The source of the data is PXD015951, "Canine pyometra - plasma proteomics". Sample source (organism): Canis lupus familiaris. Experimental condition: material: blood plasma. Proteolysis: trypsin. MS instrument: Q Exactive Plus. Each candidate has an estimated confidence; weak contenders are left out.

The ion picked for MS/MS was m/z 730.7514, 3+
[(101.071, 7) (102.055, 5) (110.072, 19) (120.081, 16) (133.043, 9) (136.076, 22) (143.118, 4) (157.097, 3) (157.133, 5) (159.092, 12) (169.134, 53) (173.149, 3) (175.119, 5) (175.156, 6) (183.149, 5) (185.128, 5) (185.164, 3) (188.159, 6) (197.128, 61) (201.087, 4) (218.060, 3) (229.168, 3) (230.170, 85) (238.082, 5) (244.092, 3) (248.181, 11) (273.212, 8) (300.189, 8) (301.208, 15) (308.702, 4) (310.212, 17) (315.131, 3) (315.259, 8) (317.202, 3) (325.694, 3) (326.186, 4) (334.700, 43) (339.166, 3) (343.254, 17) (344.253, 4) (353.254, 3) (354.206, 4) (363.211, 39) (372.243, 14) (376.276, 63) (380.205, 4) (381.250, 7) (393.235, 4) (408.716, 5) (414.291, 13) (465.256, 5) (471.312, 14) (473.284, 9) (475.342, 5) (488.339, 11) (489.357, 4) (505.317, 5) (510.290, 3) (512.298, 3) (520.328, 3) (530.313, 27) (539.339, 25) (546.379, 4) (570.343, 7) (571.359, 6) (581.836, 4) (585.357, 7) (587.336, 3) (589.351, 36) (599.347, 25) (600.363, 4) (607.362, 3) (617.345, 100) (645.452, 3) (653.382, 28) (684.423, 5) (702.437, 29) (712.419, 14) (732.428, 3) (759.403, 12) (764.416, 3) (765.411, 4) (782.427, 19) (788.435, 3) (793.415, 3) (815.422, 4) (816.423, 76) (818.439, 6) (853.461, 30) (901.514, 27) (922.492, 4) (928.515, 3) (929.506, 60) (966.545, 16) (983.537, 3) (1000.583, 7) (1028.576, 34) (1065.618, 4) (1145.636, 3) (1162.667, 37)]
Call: [+229.1629]-IAGQC[+57.0215]GLVPVLAENYK[+229.1629] (confidence 0.99)
Theoretical neutral mass: 2189.2284 Da; Explained intensity: 46%; Bonds covered: 14 of 15; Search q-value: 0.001; Precursor neutral mass: 2189.232 Da; Termini: one end was not made by the enzyme; Order taken from the database: Q4-C5
Interpreted peaks:
  376.276 y1 +K[+229.1629]
  539.339 y2 +Y
  653.382 y3 +N
  782.427 y4 +E
  853.461 y5 +A
  966.545 y6 +L
  1065.618 y7 +V
  1162.667 y8 +P
  581.836 y8++
  343.254 b1 +[+229.1629]-I
  414.291 b2 +A
  471.312 b3 +G
  759.403 b5 +QC[+57.0215]
  816.423 b6 +G
  929.506 b7 +L
  1028.576 b8 +V
  764.416 y4-H2O
  1145.636 y8-NH3
  315.259 a1
  901.514 a7
  1000.583 a8
  310.212 LVP internal
  315.131 AEN internal
  381.250 PVLA internal
  510.290 PVLAE internal
  101.071 imm(Q)
  102.055 imm(E)
  133.043 imm(C(cam))
  136.076 imm(Y)
  230.170 tag ion